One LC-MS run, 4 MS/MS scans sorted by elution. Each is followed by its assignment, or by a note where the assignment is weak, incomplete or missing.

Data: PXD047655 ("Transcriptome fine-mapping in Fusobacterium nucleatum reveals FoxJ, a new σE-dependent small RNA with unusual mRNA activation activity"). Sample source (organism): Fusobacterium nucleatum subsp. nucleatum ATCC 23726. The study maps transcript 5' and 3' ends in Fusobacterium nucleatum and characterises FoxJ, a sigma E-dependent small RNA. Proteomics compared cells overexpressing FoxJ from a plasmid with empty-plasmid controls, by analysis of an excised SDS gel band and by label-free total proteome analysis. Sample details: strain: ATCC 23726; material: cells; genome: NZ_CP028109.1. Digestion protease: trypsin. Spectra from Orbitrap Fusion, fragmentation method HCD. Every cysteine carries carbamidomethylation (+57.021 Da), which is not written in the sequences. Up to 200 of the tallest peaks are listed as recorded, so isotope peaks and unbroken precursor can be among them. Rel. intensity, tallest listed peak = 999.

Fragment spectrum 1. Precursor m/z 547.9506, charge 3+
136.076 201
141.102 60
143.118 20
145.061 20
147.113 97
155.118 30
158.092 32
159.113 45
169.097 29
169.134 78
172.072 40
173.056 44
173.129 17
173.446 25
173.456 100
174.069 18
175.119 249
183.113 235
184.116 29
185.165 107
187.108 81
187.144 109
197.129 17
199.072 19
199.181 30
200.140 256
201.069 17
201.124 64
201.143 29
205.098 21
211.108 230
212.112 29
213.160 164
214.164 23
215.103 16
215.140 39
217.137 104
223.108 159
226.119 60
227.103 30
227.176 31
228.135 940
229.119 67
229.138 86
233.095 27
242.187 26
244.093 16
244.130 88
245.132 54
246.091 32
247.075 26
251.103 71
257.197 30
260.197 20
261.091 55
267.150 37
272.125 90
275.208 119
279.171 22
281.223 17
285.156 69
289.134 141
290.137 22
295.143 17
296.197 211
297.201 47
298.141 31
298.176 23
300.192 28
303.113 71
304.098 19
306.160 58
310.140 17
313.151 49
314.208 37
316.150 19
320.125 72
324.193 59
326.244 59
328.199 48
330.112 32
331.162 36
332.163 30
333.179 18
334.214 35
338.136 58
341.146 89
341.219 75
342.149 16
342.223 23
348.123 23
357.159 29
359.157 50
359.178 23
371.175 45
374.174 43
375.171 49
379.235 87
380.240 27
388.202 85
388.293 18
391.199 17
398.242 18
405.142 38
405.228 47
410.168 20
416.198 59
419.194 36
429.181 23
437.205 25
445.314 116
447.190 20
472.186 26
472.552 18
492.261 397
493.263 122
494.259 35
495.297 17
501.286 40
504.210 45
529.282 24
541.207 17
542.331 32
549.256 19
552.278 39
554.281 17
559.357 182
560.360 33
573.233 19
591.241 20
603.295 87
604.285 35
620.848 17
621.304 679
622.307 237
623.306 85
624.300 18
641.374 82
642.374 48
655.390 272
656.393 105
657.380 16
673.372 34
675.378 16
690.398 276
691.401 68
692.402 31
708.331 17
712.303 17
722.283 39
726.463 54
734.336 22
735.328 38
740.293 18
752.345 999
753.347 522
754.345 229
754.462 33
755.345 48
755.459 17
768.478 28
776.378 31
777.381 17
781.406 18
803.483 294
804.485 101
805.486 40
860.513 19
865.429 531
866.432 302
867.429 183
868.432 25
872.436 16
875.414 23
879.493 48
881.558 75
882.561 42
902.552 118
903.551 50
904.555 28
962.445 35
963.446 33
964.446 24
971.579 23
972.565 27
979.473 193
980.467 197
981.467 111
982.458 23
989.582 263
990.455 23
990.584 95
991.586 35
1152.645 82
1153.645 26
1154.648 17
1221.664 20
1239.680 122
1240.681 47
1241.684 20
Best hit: MN[Deamidated]GVSYSVLMNGLKK - uncertain, 40%; else MNGVSYSVLMNGLKK selected as M+1 - outside chance, 5%
The extra dalton could be deamidation or an isotope peak.
Annotated peaks for the leading candidate: 136.08 imm(Y), 147.11 y1, 247.08 b2, 257.20 y2-H2O, 275.21 y2, 304.10 b3, 388.29 y3, 445.31 y4, 472.19 b5-H2O, 495.30 y9^2, 542.33 y5-NH3, 559.36 y5, 560.36 y5+i, 673.37 y6-NH3, 690.40 y6, 691.40 y6+i, 692.40 y6+2i, 712.30 a7, 722.28 b7-H2O, 740.29 b7, 803.48 y7, 804.49 y7+i, 805.49 y7+2i, 902.55 y8, 903.55 y8+i, 904.56 y8+2i, 971.58 y9-H2O, 972.57 y9-NH3, 989.58 y9, 990.58 y9+i, 991.59 y9+2i, 1152.65 y10, 1153.65 y10+i, 1154.65 y10+2i, 1221.66 y11-H2O, 1239.68 y11, 1240.68 y11+i, 1241.68 y11+2i

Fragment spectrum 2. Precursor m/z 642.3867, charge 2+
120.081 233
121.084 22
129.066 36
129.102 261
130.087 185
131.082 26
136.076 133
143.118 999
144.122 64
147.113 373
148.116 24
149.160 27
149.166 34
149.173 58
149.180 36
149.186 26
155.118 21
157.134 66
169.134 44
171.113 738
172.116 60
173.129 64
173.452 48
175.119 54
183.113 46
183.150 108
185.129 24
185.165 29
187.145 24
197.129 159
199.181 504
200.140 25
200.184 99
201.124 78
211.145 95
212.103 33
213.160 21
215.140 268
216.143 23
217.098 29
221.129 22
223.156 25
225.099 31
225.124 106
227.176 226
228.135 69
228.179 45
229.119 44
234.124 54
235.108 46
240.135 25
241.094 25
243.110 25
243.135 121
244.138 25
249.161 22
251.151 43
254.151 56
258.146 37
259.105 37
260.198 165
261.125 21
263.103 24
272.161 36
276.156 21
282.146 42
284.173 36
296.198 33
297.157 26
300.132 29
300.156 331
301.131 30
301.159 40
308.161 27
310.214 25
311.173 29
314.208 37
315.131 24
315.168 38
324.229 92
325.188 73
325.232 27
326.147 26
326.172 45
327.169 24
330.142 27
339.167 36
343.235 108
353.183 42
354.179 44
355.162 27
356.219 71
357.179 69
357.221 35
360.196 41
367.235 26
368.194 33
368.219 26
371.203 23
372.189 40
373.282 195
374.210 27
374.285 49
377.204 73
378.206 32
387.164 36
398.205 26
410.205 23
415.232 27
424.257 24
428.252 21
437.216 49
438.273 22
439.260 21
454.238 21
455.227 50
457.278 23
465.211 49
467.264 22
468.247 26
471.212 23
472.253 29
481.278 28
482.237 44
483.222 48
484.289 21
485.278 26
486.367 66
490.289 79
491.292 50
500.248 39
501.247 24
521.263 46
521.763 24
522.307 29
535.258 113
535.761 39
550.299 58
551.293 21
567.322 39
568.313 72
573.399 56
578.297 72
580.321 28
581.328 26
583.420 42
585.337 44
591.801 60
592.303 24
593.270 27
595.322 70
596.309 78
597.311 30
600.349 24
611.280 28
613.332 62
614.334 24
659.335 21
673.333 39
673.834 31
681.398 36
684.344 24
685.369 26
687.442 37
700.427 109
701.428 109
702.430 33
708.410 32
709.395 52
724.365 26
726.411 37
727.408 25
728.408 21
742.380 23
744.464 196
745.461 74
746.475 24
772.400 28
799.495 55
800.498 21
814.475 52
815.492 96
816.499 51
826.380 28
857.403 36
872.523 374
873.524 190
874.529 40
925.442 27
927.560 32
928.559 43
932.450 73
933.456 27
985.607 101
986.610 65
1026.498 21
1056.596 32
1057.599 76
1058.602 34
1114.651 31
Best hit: IIELNPILTEK selected as M+1 - secure, 99%
Molecular formula: C59H103N13O18; Bonds covered: 8 of 10
Annotated peaks: 129.10 y1-H2O, 130.09 y1-NH3, 147.11 y1, 148.12 y1+i, 199.18 a2, 200.18 a2+i, 227.18 b2, 228.18 b2+i, 258.15 y2-H2O, 276.16 y2, 356.22 b3, 357.22 b3+i, 377.20 y3, 378.21 y3+i, 490.29 y4, 491.29 y4+i, 700.43 y6, 701.43 y6+i, 702.43 y6+2i, 814.48 y7, 927.56 y8, 928.56 y8+i, 1056.60 y9, 1057.60 y9+i, 1058.60 y9+2i

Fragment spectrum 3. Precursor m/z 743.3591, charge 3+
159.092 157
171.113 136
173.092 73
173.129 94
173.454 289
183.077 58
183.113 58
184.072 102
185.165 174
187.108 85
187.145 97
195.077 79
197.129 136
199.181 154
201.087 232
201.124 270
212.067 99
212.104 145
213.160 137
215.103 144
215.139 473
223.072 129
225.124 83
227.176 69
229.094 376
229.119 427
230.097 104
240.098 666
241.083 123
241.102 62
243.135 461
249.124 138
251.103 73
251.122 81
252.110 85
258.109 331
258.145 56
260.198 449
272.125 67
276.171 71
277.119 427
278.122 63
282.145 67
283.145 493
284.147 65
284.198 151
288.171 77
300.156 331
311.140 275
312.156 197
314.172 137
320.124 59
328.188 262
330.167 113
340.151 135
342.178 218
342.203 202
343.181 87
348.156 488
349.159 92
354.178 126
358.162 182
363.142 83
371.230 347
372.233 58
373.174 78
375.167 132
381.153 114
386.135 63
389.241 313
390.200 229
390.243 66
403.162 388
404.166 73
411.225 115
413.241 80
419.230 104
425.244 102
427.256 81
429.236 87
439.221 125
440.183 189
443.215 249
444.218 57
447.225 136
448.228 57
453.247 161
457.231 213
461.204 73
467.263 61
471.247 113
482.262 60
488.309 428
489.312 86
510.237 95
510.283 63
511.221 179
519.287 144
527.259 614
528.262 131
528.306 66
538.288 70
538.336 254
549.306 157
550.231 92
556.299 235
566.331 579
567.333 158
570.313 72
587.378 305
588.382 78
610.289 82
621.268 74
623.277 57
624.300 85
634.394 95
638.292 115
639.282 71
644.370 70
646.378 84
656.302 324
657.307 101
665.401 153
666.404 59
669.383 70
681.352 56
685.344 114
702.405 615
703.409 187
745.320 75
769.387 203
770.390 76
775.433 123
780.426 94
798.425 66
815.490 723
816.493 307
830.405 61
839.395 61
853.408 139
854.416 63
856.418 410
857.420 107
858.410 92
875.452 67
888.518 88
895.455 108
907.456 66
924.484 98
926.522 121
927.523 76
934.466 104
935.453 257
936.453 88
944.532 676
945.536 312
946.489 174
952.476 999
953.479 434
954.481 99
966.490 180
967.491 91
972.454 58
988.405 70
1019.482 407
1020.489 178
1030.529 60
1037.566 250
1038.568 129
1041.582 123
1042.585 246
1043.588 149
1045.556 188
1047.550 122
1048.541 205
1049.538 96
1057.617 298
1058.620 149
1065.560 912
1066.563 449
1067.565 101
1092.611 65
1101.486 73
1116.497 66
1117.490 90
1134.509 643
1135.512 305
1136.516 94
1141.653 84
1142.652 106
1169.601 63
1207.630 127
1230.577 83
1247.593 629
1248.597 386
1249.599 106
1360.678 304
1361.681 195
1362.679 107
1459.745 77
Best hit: EQYFEAVILDYSIEHNEK selected as M+1 - secure, 99%
Molecular formula: C101H147N23O34; Bonds covered: 11 of 17
Annotated peaks: 240.10 b2-H2O, 241.08 b2-NH3, 241.10 b2-H2O+i, 258.11 b2, 258.15 y2-H2O, 282.15 int(EAV-H2O), 284.20 int(AVI), 300.16 int(EAV), 312.16 int(SIE-H2O), 330.17 int(SIE), 342.20 int(ILD), 348.16 int(FEA), 349.16 int(FEA)+i, 363.14 int(EHN-H2O), 373.17 y3-NH3, 381.15 int(EHN), 390.20 y3, 403.16 b3-H2O, 404.17 b3-H2O+i, 413.24 int(EAVI), 440.18 int(YFE), 447.23 int(FEAV), 448.23 int(FEAV)+i, 511.22 int(YFEA), 527.26 y4, 528.26 y4+i, 550.23 b4-H2O, 624.30 y10^2, 638.29 y5-H2O, 656.30 y5, 657.31 y5+i, 769.39 y6, 770.39 y6+i, 839.40 y7-NH3, 856.42 y7, 857.42 y7+i, 1019.48 y8, 1020.49 y8+i, 1116.50 y9-H2O, 1117.49 y9-NH3, 1134.51 y9, 1135.51 y9+i, 1136.52 y9+2i, 1230.58 y10-NH3, 1247.59 y10, 1248.60 y10+i, 1249.60 y10+2i, 1360.68 y11, 1361.68 y11+i, 1362.68 y11+2i, 1459.75 y12

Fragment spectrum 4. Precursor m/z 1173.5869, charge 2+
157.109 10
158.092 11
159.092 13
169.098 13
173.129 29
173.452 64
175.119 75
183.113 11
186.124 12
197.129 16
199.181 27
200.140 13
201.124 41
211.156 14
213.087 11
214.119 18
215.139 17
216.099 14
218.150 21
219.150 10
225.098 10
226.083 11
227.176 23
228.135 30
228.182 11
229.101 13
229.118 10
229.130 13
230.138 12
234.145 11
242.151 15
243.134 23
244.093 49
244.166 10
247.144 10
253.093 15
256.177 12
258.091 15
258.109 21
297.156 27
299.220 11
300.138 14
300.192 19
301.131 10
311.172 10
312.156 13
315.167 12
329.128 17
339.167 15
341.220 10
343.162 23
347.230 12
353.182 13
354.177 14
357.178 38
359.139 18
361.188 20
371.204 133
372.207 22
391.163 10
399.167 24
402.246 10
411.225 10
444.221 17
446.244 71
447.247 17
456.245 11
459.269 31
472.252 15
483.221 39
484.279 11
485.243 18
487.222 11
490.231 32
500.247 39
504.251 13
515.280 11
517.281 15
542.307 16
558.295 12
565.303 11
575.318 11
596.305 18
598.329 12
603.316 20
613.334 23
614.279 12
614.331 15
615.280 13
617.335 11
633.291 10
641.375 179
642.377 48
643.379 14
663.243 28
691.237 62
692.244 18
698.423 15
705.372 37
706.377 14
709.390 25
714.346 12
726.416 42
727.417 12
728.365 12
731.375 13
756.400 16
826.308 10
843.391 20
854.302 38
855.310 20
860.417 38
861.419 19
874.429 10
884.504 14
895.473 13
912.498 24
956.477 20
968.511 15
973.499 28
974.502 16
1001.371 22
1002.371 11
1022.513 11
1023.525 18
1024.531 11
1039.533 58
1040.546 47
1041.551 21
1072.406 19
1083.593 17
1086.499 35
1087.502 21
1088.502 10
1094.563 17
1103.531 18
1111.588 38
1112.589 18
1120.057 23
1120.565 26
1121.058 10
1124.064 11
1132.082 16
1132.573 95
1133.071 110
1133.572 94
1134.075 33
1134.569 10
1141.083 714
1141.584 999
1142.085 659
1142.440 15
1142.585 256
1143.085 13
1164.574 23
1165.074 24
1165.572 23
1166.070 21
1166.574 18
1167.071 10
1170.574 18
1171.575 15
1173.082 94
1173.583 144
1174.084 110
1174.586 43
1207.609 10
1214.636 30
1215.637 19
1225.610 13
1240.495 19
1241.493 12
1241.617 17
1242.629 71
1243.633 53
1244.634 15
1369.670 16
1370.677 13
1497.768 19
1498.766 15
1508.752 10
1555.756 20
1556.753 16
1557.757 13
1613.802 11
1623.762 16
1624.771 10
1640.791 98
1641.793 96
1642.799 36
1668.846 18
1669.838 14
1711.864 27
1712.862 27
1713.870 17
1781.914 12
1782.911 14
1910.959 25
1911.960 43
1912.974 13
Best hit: RVDEILWQAMPWDVM[Oxidation]GGVAR selected as M+1 - secure, 99%
Molecular formula: C104H161N29O29S2; Bonds covered: 12 of 19
Annotated peaks: 157.11 y1-H2O, 158.09 y1-NH3, 159.09 imm(W), 175.12 y1, 214.12 int(GGV), 228.14 int(GVA), 229.13 y2-NH3, 256.18 b2, 300.14 int(AMP), 354.18 b3-NH3, 371.20 b3, 372.21 b3+i, 399.17 int(PWD), 402.25 y4, 459.27 y5, 472.25 a4, 483.22 b4-NH3, 500.25 b4, 542.31 y6-CH4SO, 596.31 b5-NH3, 613.33 b5, 641.38 y7-CH4SO, 642.38 y7-CH4SO+i, 643.38 y7-CH4SO+2i, 698.42 a6, 705.37 y7, 706.38 y7+i, 709.39 b6-NH3, 726.42 b6, 727.42 b6+i, 756.40 y8-CH4SO, 884.50 a7, 895.47 b7-NH3, 912.50 b7, 1023.53 b8-NH3, 1024.53 b8-NH3+i, 1039.53 y10-CH4SO, 1083.59 a9, 1086.50 y10-NH3, 1087.50 y10-NH3+i, 1088.50 y10-NH3+2i, 1094.56 b9-NH3, 1103.53 y10, 1111.59 b9, 1112.59 b9+i, 1141.08 precursor-CH4SO^2, 1141.58 precursor-CH4SO^2+i, 1142.09 precursor-CH4SO^2+2i, 1142.59 precursor-CH4SO^2+3i, 1164.57 precursor-NH3^2, 1165.07 precursor-NH3^2+i, 1165.57 precursor-NH3^2+2i, 1166.07 precursor-NH3^2+3i, 1170.57 y11-CH4SO, 1171.58 y11-CH4SO+i, 1173.08 precursor^2, 1173.58 precursor^2+i, 1174.08 precursor^2+2i, 1174.59 precursor^2+3i, 1214.64 a10, 1215.64 a10+i, 1225.61 b10-NH3, 1241.62 y12-CH4SO, 1242.63 b10, 1243.63 b10+i, 1244.63 b10+2i, 1369.67 y13-CH4SO, 1370.68 y13-CH4SO+i, 1555.76 y14-CH4SO, 1556.75 y14-CH4SO+i, 1557.76 y14-CH4SO+2i, 1623.76 b13-NH3, 1624.77 b13-NH3+i, 1640.79 b13, 1641.79 b13+i, 1642.80 b13+2i, 1781.91 y16-CH4SO, 1782.91 y16-CH4SO+i, 1910.96 y17-CH4SO, 1911.96 y17-CH4SO+i, 1912.97 y17-CH4SO+2i